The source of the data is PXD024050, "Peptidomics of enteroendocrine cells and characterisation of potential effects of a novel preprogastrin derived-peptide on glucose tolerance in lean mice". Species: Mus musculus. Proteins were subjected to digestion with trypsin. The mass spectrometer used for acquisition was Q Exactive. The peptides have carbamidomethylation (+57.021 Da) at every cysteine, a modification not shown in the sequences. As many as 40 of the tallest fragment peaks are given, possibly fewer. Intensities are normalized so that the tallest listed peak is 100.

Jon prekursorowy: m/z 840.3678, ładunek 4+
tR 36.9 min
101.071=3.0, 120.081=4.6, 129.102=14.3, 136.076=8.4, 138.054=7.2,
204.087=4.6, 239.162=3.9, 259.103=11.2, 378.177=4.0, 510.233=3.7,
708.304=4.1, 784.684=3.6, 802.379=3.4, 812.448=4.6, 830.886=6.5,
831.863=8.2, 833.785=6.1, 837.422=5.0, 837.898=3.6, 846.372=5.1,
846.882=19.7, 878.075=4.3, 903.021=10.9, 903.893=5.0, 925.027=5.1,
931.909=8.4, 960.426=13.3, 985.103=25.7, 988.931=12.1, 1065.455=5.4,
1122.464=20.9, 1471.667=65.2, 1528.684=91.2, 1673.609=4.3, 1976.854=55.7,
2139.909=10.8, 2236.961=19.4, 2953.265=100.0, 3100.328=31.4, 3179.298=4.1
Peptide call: SGNFGGSRNMGGPYGGGNYGPGGSGGSGGYGGRSRY, 90%
Modified residues: none
Theoretical neutral mass: 3357.4354 Da
Mass error: +2.0 ppm
Bonds covered: 11 of 35
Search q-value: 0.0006
Species: Mus musculus
Order not fixed by the main ion series: S1-N3, G5-G11, G17-N18, P21-Y36
Ion assignments: 2953.265: y32 | 1528.684: y17 | 1471.667: y16 | 1976.854: y22 | 3100.328: y33 | 985.103: y32³⁺ | 1122.464: b12 | 2236.961: y24 | 960.426: y21²⁺ | 988.931: y22²⁺ | 259.103: b3 | 2139.909: y23 | 136.076: immonium Y | 931.909: y20²⁺ | 1065.455: b11 | 846.372: y18²⁺ | 120.081: immonium F | 510.233: y17³⁺